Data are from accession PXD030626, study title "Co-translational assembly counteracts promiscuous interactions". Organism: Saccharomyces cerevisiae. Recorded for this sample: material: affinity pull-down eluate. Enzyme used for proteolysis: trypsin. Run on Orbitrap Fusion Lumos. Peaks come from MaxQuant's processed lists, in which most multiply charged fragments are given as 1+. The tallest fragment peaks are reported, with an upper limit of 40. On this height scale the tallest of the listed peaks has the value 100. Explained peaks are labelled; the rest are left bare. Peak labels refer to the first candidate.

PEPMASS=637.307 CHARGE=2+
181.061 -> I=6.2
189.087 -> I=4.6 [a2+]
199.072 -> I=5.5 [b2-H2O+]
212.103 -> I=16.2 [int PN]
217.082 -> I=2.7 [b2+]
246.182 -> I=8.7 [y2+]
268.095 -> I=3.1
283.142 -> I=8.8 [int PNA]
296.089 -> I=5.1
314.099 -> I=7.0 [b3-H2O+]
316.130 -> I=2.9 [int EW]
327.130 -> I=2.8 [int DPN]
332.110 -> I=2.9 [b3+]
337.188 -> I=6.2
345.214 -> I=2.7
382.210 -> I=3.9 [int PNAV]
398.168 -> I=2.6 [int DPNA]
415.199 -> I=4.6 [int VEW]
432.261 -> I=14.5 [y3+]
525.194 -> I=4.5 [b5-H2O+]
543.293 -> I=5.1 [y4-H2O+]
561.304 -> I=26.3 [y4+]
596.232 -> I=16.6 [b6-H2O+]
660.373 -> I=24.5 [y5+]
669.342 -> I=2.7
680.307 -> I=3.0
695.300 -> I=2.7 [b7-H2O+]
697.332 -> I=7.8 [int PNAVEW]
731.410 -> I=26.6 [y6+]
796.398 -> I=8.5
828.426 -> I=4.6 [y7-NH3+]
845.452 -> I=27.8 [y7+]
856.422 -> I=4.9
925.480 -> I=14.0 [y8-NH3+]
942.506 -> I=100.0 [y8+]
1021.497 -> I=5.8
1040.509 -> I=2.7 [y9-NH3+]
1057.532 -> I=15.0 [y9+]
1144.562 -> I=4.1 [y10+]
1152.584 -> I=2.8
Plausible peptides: {"ESDPNAVEWVK": "99%"}
Bonds covered: 9 of 10
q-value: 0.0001
Organism: Saccharomyces cerevisiae
Measured neutral mass: 1272.599 Da